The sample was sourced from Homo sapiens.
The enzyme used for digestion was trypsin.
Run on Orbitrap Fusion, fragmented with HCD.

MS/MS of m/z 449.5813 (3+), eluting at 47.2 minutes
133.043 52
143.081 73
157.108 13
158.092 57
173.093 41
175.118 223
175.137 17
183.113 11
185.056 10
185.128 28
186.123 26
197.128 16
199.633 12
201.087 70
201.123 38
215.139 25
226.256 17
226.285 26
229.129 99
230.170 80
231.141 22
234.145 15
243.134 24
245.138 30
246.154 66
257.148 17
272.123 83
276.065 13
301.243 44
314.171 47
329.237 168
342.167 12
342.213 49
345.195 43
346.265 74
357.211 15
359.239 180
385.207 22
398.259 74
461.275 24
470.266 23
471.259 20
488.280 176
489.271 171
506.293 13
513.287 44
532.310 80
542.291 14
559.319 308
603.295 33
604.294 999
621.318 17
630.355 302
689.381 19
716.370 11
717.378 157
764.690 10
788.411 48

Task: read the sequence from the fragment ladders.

The precursor ion (m/z 449.5813, charge 3+) has a neutral mass of 1345.722 Da.

With water plus a proton (19.018) as the starting point, the y ladder from the C-terminus reads:
y1 175.118: +156.100 = R
y2 246.154: +71.036 = A
y3 359.239: +113.085 = L/I
y4 488.280: +129.041 = E
y5 559.319: +71.039 = A
y6 630.355: +71.036 = A
Whole peptide (MH+) minus the last y ion: 716.37 = a stretch of undetermined residues

b series | from N-terminus | start H+ (1.007):
b1 329.237: +328.230 = V with the terminal +229.16
b2 489.271: +160.034 = C(+57.02)
b3 604.294: +115.023 = D
b4 717.378: +113.084 = L/I
b5 788.411: +71.033 = A

The peptide comes out as [+229.1629]-VC[+57.0215]DIAAELAR, calculated mass 1345.723 Da. The masses do not tell L from I, so that choice is not read from the ladders.

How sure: 99%
Annotation: 175.12 is y1 | 246.15 is y2 | 359.24 is y3 | 488.28 is y4 | 559.32 is y5 | 630.36 is y6 | 329.24 is b1 | 489.27 is b2 | 604.29 is b3 | 717.38 is b4 | 788.41 is b5 | 157.11 is y1-H2O | 158.09 is y1-NH3 | 229.13 is y2-NH3 | 342.21 is y3-NH3 | 470.27 is y4-H2O | 542.29 is y5-NH3 | 471.26 is b2-H2O | 301.24 is a1 | 461.28 is a2 | 689.38 is a4 | 143.08 is int. AA | 173.09 is int. AE-CO | 185.13 is int. IA | 201.09 is int. AE | 215.14 is int. EL-CO | 243.13 is int. EL | 272.12 is int. AAE | 276.07 is int. C[+57.0215]D | 314.17 is int. AEL | 385.21 is int. IAAE | 133.04 is imm. C(cam) | 230.17 is intact tag